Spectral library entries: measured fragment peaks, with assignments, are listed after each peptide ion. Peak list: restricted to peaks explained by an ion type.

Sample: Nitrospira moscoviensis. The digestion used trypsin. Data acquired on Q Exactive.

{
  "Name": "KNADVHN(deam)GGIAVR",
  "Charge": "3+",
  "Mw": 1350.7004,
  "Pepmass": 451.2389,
  "m_z": [101.107,110.071,112.087,157.133,158.092,175.118,185.128,186.087,209.139,226.117,237.134,243.146,253.092,257.160,299.170,301.113,314.179,324.657,328.196,345.222,352.160,382.169,390.681,400.180,412.180,412.720,429.206,462.253,500.278,511.247,515.326,528.273,555.327,572.349,603.790,612.306,670.347,687.376,824.434],
  "int": [5,100,3,36,12,27,16,22,3,9,12,4,11,4,3,13,3,3,5,10,4,3,3,3,6,25,6,6,3,5,5,8,9,52,3,5,5,56,12],
  "annotation": ["a(1)","imm H","imm R-NH3","int IA-CO","y(1)-NH3","y(1)","int IA","int NA","int VH-CO","b(2)-NH3","int VH","b(2)","int HN(deam)","y(2)-NH3","int GGIA","int NAD","b(3)","b(6)-NH3(2+)","y(3)-NH3","y(3)","int DVH","b(7)-NH3(2+)","b(7)(2+)","int NADV","b(4)-NH3","y(8)(2+)","b(4)","y(9)(2+)","a(5)","b(5)-NH3","y(5)","b(5)","y(6)-NH3","y(6)","y(12)-NH3(2+)","y(12)(2+)","y(7)-NH3","y(7)","y(8)"]
}
Probability: 99%